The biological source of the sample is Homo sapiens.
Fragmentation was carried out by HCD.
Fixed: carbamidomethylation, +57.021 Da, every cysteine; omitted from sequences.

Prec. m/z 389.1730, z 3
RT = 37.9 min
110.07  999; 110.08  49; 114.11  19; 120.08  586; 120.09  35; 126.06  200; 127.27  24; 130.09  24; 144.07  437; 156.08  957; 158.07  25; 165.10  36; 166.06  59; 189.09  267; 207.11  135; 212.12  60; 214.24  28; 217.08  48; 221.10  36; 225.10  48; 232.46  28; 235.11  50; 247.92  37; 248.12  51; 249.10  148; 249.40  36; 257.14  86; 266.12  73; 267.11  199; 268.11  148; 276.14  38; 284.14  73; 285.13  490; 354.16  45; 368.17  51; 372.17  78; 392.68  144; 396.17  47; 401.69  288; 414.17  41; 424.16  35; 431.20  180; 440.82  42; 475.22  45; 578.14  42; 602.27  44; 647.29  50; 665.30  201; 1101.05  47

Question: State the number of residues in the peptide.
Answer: It has 9 residues.

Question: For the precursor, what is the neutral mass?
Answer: 1164.497 Da. Working: subtract the proton mass 1.00728 from the m/z, then multiply by 3.

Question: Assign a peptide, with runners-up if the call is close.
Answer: DTFHSFFQH
ID confidence: almost certain, 99%

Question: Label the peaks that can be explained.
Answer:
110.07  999 immonium H; 110.08  49 unknown; 114.11  19 unknown; 120.08  586 immonium F; 120.09  35 unknown; 126.06  200 unknown; 127.27  24 unknown; 130.09  24 unknown; 144.07  437 unknown; 156.08  957 y1; 158.07  25 unknown; 165.10  36 unknown; 166.06  59 unknown; 189.09  267 a2; 207.11  135 int(SF-CO); 212.12  60 unknown; 214.24  28 unknown; 217.08  48 b2; 221.10  36 unknown; 225.10  48 int(HS); 232.46  28 unknown; 235.11  50 int(SF); 247.92  37 unknown; 248.12  51 unknown; 249.10  148 unknown; 249.40  36 unknown; 257.14  86 int(FH-CO); 266.12  73 y2-H2O; 267.11  199 y2-NH3; 268.11  148 unknown; 276.14  38 int(FQ); 284.14  73 y2; 285.13  490 int(FH); 354.16  45 int(FHS-H2O); 368.17  51 unknown; 372.17  78 int(FHS); 392.68  144 y6-H2O^2+; 396.17  47 unknown; 401.69  288 y6^2+; 414.17  41 y3-NH3; 424.16  35 unknown; 431.20  180 y3; 440.82  42 unknown; 475.22  45 y7^2+; 578.14  42 unknown; 602.27  44 unknown; 647.29  50 y5-H2O; 665.30  201 y5; 1101.05  47 unknown

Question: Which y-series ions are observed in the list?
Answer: y1, y2, y3, y5, y6 and y7.

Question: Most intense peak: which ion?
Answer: m/z: 110.07 | Ion: immonium H | Description: the immonium ion of histidine

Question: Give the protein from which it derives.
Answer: Telomeric repeat-binding factor 1 (TERF1, P54274), residues 222 to 230.

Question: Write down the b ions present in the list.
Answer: b2.